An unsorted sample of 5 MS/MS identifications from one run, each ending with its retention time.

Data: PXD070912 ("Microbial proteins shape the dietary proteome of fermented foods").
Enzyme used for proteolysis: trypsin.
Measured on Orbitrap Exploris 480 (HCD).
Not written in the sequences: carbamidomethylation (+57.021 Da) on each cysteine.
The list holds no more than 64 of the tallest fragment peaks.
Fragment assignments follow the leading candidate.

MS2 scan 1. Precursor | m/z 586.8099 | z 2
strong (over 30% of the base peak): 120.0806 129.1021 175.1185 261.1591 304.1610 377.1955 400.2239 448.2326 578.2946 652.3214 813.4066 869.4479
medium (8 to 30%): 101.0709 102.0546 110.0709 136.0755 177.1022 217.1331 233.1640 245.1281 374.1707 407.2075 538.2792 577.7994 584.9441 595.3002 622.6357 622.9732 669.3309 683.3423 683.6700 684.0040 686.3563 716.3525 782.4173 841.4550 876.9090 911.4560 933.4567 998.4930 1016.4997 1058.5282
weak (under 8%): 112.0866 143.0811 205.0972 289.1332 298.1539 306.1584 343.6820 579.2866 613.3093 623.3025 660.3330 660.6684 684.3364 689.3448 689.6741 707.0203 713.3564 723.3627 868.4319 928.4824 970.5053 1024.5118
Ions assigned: 175.1185 [y1+], 304.1610 [y2+], 686.3563 [y5+], 343.6820 [y5++], 400.2239 [y6++], 928.4824 [y7+], 538.2792 [y8++], 245.1281 [b2+], 374.1707 [b3+], 869.4479 [b7+], 998.4930 [b8+], 669.3309 [y5-NH3+], 782.4173 [y6-NH3+], 911.4560 [y7-NH3+], 1058.5282 [y8-NH3+], 217.1331 [a2+], 841.4550 [a7+], 577.7994 [precursor-H2O++], 578.2946 [precursor-NH3++], 102.0546 [imm. E], 112.0866 [imm. R-NH3], 120.0806 [imm. F]
Rank 1: PFELPREER (prob. 99%)
tR = 98.0 min

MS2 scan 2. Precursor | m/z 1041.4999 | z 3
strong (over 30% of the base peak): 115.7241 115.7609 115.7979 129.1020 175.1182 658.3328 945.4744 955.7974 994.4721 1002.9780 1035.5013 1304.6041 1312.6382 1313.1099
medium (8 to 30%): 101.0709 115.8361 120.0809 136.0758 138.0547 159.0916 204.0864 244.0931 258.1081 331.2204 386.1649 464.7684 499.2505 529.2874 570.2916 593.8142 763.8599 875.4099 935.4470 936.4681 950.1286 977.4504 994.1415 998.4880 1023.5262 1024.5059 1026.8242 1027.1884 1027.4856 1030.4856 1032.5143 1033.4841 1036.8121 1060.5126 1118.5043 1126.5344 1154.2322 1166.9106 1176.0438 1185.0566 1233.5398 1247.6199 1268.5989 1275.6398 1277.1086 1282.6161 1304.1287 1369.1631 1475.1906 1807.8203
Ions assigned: 175.1182 [y1+], 331.2204 [y2+], 464.7684 [y8++], 529.2874 [y9++], 593.8142 [y10++], 658.3328 [y11++], 945.4744 [y16++], 1002.9780 [y17++], 1060.5126 [y18++], 1277.1086 [y22++], 1312.6382 [y23++], 1369.1631 [y24++], 955.7974 [y25+++], 994.1415 [y26+++], 258.1081 [b3+], 386.1649 [b4+], 499.2505 [b5+], 570.2916 [b6+], 1118.5043 [b11+], 1233.5398 [b12+], 1807.8203 [b17+], 1176.0438 [b22++], 936.4681 [y16-H2O++], 994.4721 [y17-NH3++], 1268.5989 [y22-NH3++], 1304.1287 [y23-NH3++], 1035.5013 [precursor-H2O+++], 244.0931 [internal-DQ], 101.0709 [imm. Q], 120.0809 [imm. F]
Rank 1: AADQIAGQTFN[Deamidated]DVGRFDEEEGVVNVERR (prob. 98%)
tR = 74.8 min

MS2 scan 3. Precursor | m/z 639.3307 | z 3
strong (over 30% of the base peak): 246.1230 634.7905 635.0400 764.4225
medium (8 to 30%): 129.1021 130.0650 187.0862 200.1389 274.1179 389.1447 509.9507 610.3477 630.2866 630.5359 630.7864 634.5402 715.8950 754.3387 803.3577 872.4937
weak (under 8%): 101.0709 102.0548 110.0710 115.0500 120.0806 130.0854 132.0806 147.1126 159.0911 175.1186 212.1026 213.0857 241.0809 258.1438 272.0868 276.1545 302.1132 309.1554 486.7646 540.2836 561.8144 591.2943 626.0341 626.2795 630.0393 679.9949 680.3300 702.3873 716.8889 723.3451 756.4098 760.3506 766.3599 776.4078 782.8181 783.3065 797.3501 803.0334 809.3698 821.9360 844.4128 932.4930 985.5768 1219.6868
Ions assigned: 175.1186 [y1+], 702.3873 [y6+], 872.4937 [y8+], 985.5768 [y9+], 1219.6868 [y11+], 610.3477 [y11++], 715.8950 [y13++], 764.4225 [y14++], 509.9507 [y14+++], 821.9360 [y15++], 274.1179 [b2+], 389.1447 [b3+], 246.1230 [a2+], 309.1554 [internal-PPN], 110.0710 [imm. H], 159.0911 [imm. W]
Rank 1: SWDPPNPHIGINVNSIR (prob. 99%)
tR = 73.7 min

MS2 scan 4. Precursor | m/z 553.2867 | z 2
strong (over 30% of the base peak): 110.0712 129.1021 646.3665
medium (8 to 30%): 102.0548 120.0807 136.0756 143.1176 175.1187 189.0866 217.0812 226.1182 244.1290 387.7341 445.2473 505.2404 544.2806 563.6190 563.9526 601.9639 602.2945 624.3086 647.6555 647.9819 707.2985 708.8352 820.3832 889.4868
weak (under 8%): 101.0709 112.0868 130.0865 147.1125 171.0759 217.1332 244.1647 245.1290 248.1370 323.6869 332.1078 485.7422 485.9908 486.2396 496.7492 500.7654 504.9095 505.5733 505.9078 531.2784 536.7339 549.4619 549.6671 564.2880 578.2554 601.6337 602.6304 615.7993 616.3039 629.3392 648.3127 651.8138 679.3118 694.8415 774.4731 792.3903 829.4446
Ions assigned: 175.1187 [y1+], 646.3665 [y5+], 323.6869 [y5++], 387.7341 [y6++], 889.4868 [y7+], 445.2473 [y7++], 217.0812 [b2+], 332.1078 [b3+], 629.3392 [y5-NH3+], 500.7654 [y8-H2O++], 189.0866 [a2+], 544.2806 [precursor-H2O++], 102.0548 [imm. E], 112.0868 [imm. R-NH3], 120.0807 [imm. F]
Rank 1: SEDKPFNLR (prob. 95%)
tR = 43.2 min

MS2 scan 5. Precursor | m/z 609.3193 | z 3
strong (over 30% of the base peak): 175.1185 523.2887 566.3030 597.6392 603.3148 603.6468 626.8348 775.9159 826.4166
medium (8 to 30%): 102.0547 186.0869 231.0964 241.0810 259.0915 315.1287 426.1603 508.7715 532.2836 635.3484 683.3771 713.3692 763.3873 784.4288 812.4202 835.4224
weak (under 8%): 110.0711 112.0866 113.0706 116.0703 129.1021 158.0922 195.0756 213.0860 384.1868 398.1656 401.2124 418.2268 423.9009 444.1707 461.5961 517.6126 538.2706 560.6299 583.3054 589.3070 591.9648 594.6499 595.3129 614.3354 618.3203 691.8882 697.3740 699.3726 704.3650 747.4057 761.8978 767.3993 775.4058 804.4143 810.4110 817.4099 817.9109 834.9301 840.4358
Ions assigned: 175.1185 [y1+], 401.2124 [y3+], 538.2706 [y4+], 763.3873 [y6+], 508.7715 [y8++], 635.3484 [y10++], 691.8882 [y11++], 784.4288 [y13++], 523.2887 [y13+++], 566.3030 [y14+++], 259.0915 [b2+], 444.1707 [b4+], 810.4110 [b7+], 532.2836 [b9++], 713.3692 [b12++], 761.8978 [b13++], 826.4166 [b14++], 158.0922 [y1-NH3+], 384.1868 [y3-NH3+], 626.8348 [y10-NH3++], 683.3771 [y11-NH3++], 747.4057 [y12-NH3++], 775.9159 [y13-NH3++], 840.4358 [y14-NH3++], 241.0810 [b2-H2O+], 426.1603 [b4-H2O+], 704.3650 [b12-H2O++], 817.4099 [b14-H2O++], 817.9109 [b14-NH3++], 102.0547 [a1+], 231.0964 [a2+], 603.3148 [precursor-H2O+++], 603.6468 [precursor-NH3+++], 186.0869 [internal-GQ], 315.1287 [internal-EGQ], 110.0711 [imm. H], 112.0866 [imm. R-NH3]
Rank 1: EEGQIPRPRPQHPER (prob. 99%)
tR = 39.0 min